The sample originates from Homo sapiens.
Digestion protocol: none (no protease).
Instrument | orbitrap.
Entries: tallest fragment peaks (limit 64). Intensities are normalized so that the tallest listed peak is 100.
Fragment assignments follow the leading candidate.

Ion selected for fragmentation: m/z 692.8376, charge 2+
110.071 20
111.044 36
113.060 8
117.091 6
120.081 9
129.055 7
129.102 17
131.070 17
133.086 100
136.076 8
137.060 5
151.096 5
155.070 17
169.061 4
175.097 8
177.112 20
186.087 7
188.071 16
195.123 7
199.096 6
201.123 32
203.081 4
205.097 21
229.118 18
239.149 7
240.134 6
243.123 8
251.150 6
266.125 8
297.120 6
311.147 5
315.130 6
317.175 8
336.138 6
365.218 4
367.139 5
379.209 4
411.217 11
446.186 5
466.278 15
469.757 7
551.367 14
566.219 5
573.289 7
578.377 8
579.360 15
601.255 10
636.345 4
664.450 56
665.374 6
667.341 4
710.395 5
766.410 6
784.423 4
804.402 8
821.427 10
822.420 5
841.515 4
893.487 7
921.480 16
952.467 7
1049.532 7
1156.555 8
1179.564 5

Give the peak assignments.
110.071 → imm. H
201.123 → a2
205.097 → y1
229.118 → b2
336.138 → y2
446.186 → y3-H2O
601.255 → y4
766.410 → b7-H2O
784.423 → b7
893.487 → a8
921.480 → b8
1049.532 → b9
1156.555 → y9

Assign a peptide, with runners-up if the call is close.
VEGQEKLHQMW
Probability: 99%

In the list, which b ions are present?
b2, b7, b8 and b9.

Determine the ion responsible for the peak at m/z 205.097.
The ion y1 gives the peak at m/z 205.097; it corresponds to the last residue (W), charge 1+.

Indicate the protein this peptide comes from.
Perilipin-3 (PLIN3, O60664), residues 291 to 301.

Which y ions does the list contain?
y1, y2, y4 and y9.